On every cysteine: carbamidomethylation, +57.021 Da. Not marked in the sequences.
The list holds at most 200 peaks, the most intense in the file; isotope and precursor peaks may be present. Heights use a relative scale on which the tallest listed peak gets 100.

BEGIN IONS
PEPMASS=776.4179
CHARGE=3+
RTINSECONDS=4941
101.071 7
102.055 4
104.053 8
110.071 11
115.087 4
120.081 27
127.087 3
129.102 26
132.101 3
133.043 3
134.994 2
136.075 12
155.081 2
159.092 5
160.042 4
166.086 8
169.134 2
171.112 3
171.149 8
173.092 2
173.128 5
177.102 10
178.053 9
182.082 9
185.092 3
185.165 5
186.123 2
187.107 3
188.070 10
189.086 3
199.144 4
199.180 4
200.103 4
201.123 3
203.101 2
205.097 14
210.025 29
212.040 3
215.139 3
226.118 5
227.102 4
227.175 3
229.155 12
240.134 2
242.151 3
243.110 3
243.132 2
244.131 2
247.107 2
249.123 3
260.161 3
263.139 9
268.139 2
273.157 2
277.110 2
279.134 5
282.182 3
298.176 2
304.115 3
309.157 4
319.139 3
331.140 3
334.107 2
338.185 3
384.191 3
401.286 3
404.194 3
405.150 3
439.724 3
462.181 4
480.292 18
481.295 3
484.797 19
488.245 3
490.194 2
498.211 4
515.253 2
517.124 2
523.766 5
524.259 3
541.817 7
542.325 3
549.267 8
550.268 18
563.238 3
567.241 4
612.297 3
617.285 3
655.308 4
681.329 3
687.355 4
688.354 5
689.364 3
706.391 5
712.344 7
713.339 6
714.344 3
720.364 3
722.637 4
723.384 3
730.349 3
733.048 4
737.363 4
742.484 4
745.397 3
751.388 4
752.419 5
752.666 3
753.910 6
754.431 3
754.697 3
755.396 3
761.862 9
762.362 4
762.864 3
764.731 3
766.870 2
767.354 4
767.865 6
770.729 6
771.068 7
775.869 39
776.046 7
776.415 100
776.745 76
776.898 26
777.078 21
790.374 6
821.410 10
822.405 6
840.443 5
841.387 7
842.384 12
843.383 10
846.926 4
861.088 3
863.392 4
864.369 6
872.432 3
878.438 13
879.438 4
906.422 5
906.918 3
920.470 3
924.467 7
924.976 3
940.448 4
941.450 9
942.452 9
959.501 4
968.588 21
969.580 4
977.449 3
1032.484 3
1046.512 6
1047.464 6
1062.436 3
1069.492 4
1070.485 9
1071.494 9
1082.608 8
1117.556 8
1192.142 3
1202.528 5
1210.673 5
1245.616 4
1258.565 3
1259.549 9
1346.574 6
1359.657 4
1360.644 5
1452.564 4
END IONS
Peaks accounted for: 132.10 y1; 401.29 y3; 742.48 y6; 968.59 y8; 484.80 y8++; 1082.61 y9; 541.82 y9++; 1210.67 y10; 753.91 y14++; 924.47 y17++; 268.14 b2; 480.29 b4; 706.39 b6; 821.41 b7; 878.44 b8; 439.72 b8++; 488.25 b9++; 1046.51 b10; 523.77 b10++; 1117.56 b11; 1245.62 b12; 1359.66 b13; 227.18 y2-H2O; 745.40 y14-NH3++; 515.25 b10-NH3++; 550.27 b11-H2O++; 841.39 b16-H2O++; 770.73 prec-NH3+++; 776.42 prec+++; 226.12 internal-GPA; 240.13 internal-PAA; 567.24 internal-PEDGPA; 101.07 Imm-Q; 102.06 Imm-E; 481.30 b4 M+1; 771.07 prec-NH3+++ M+1; 776.75 prec+++ M+1; 777.08 prec+++ M+2; 879.44 b8 M+1; 924.98 y17++ M+1
Peptide candidates:
#1 [-17.0265]-QRVIPEDGPAAQNPENVKRLL (99%)
Mods: cyclisation to pyroglutamate on the N-terminus
Monoisotopic mass: 2326.2393 Da
Intensity explained: 38%
Cleavages seen: 13 of 20
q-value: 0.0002
Protein: 2-oxoglutarate dehydrogenase complex component E1 (OGDH, Q02218)

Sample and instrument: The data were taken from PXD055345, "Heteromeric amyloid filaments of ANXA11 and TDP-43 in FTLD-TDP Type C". The sample was obtained from Homo sapiens. Conditions of this sample: material: prefrontal cortex, sarkosyl-insoluble filament extract; clinical group: FTLD-TDP type C; extract: sarkosyl-insoluble, chymotrypsin digest; fraction: 4. Protease: chymotrypsin. Instrument = Q Exactive Plus; fragmentation = HCD.